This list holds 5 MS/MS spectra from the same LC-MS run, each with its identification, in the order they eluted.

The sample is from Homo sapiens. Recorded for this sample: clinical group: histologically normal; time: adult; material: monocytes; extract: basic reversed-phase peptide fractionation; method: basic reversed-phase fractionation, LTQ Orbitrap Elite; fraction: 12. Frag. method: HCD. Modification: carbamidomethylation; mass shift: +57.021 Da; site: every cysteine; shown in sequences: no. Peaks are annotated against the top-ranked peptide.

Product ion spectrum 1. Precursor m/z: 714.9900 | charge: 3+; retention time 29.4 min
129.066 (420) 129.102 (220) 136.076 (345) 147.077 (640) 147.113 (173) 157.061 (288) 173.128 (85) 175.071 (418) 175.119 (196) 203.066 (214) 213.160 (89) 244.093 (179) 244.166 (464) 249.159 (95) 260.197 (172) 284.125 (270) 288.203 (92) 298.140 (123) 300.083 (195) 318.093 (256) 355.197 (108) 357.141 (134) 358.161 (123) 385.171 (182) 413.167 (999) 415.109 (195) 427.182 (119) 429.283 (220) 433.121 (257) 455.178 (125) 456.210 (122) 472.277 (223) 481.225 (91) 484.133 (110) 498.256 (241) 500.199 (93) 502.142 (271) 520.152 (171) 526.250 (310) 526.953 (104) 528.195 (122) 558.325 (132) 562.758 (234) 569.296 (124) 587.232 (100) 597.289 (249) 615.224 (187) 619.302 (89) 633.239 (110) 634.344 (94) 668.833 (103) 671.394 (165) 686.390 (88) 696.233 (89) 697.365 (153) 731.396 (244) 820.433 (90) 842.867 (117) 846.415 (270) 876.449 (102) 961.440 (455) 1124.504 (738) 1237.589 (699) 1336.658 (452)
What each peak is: 147.113 = y1, 244.166 = y2, 429.283 = y4, 558.325 = y5, 686.390 = y6, 846.415 = y7, 961.440 = y8, 481.225 = y8^2, 1124.504 = y9, 562.758 = y9^2, 1237.589 = y10, 619.302 = y10^2, 1336.658 = y11, 668.833 = y11^2, 175.071 = b2, 129.102 = y1-H2O, 157.061 = b2-H2O, 244.093 = b3-H2O, 147.077 = a2, 203.066 = internal SD, 213.160 = internal IV, 300.083 = internal SDD-H2O, 318.093 = internal SDD, 433.121 = internal SDDD, 136.076 = Y immonium
Proposed sequence: SSSDDDSIVLYDCQEGKPK 0.99
Modified residues: only the fixed ones
Formula: C88H139N23O37S
Precursor neutral mass: 2141.948 Da

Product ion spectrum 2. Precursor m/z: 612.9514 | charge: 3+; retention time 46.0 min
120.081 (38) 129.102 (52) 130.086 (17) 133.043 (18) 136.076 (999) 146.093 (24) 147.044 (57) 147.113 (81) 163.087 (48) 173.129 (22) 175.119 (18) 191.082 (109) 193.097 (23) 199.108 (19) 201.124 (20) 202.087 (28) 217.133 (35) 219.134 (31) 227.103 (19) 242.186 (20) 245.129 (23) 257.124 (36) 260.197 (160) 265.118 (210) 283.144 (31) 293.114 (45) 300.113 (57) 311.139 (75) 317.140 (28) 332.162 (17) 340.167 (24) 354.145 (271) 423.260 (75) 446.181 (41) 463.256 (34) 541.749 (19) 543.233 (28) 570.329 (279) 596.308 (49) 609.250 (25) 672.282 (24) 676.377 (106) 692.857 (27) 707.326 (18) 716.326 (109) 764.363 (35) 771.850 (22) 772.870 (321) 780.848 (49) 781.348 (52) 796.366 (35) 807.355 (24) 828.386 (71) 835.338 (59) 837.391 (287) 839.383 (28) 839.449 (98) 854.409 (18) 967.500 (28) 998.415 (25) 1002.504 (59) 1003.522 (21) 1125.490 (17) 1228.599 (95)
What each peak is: 219.134 = y2, 463.256 = y4, 676.377 = y6, 839.449 = y7, 1002.504 = y8, 1228.599 = y10, 692.857 = y11^2, 772.870 = y12^2, 837.391 = y13^2, 293.114 = b2, 609.250 = b4, 835.338 = b6, 998.415 = b7, 201.124 = y2-H2O, 764.363 = y12-NH3^2, 828.386 = y13-H2O^2, 265.118 = a2, 199.108 = internal PE-CO, 217.133 = internal PF-CO, 227.103 = internal PE, 245.129 = internal PF, 317.140 = internal CR, 332.162 = internal PFS, 446.181 = internal ECR, 543.233 = internal ECRP, 120.081 = F immonium, 133.043 = C(cam) immonium, 136.076 = Y immonium
Proposed sequence: YECRPEYYGRPFSI 0.99
Modified residues: only the fixed ones
Formula: C84H117N21O24S
Precursor neutral mass: 1835.832 Da

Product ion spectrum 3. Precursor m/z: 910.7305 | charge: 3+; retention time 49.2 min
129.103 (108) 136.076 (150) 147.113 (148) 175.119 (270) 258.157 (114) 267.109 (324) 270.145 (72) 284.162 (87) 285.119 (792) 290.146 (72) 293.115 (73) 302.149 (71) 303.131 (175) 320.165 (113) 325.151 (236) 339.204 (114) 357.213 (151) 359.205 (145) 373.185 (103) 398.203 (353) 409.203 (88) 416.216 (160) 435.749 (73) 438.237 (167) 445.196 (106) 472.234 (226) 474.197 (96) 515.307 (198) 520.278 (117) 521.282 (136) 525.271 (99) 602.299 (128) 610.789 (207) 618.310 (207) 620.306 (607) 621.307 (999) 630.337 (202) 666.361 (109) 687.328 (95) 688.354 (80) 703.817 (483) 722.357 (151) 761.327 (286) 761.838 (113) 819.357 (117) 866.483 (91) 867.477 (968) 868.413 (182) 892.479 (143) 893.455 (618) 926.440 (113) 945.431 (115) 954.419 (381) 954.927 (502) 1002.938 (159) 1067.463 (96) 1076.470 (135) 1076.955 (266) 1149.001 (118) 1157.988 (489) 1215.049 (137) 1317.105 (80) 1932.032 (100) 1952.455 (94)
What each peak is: 175.119 = y1, 359.205 = y3, 515.307 = y4, 258.157 = y4^2, 630.337 = y5, 373.185 = y6^2, 472.234 = y8^2, 610.789 = y10^2, 703.817 = y12^2, 761.327 = y13^2, 954.419 = y17^2, 1076.470 = y19^2, 1157.988 = y20^2, 303.131 = b3, 416.216 = b4, 926.440 = y8-NH3, 945.431 = y17-H2O^2, 1002.938 = y18-H2O^2, 1067.463 = y19-H2O^2, 1149.001 = y20-H2O^2, 285.119 = b3-H2O, 398.203 = b4-H2O, 445.196 = internal TLDD, 136.076 = Y immonium, 954.927 = y17^2 13C
Proposed sequence: (carb)-ASTLYEDGTLDDGEYNPTDDRPSR 0.99
Modified residues: carbamylation on the N-terminus
Formula: C112H168N32O48
Precursor neutral mass: 2729.170 Da

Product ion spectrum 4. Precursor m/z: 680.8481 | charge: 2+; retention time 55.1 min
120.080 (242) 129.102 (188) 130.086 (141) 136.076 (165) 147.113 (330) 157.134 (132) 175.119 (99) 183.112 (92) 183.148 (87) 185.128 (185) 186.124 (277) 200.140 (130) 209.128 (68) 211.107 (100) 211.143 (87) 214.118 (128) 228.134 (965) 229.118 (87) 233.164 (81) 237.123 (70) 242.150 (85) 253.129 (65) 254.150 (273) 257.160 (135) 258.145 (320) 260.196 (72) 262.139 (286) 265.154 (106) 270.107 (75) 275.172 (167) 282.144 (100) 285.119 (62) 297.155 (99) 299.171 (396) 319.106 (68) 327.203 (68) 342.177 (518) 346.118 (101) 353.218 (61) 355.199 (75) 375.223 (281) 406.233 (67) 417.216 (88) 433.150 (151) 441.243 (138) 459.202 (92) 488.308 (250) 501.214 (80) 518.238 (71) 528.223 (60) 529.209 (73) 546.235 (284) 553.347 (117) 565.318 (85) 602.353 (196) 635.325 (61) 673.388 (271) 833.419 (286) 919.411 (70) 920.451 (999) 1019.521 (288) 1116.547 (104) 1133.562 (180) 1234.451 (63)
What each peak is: 147.113 = y1, 262.139 = y2, 375.223 = y3, 488.308 = y4, 602.353 = y5, 673.388 = y6, 833.419 = y7, 417.216 = y7^2, 920.451 = y8, 1019.521 = y9, 1133.562 = y10, 228.134 = b2, 342.177 = b3, 441.243 = b4, 129.102 = y1-H2O, 130.086 = y1-NH3, 200.140 = a2, 186.124 = internal NV-CO, 214.118 = internal NV, 229.118 = internal LD, 299.171 = internal ANL, 319.106 = internal SCA, 327.203 = internal LNV, 346.118 = internal CAN, 433.150 = internal SCAN, 459.202 = internal CANL
Proposed sequence: (carb)-ALNVSCANLLDK 0.99
Modified residues: carbamylation on the N-terminus
Formula: C56H97N17O20S
Precursor neutral mass: 1359.682 Da

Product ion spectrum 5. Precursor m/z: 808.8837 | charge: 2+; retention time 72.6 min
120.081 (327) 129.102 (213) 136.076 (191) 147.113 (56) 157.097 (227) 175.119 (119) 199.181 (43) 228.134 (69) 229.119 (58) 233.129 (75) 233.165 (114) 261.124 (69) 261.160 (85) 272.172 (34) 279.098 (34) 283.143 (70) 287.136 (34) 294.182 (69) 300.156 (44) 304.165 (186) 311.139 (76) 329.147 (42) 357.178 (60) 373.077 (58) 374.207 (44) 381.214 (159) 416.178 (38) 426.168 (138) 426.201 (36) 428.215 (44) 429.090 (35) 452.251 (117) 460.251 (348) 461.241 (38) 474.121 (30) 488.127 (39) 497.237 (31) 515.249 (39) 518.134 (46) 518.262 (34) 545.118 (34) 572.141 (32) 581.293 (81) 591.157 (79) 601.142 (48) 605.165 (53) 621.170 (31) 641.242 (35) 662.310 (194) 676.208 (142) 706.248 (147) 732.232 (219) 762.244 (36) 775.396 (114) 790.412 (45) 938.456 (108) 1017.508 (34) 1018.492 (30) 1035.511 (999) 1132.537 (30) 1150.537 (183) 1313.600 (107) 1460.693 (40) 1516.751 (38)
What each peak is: 175.119 = y1, 460.251 = y4, 662.310 = y6, 775.396 = y7, 938.456 = y8, 1035.511 = y9, 518.262 = y9^2, 1150.537 = y10, 157.097 = b1, 304.165 = b2, 1313.600 = b11, 287.136 = y2-NH3, 1017.508 = y9-H2O, 1018.492 = y9-NH3, 1132.537 = y10-H2O, 129.102 = a1, 229.119 = internal VE, 233.129 = internal PY-CO, 261.124 = internal PY, 279.098 = internal YD, 283.143 = internal FY-CO, 311.139 = internal FY, 374.207 = internal PYL, 426.168 = internal FYD, 461.241 = internal PYLS, 120.081 = F immonium, 136.076 = Y immonium
Proposed sequence: (carb)-LFYDPYLSDGVER 0.99
Modified residues: carbamylation on the N-terminus
Formula: C74H105N17O24
Precursor neutral mass: 1615.753 Da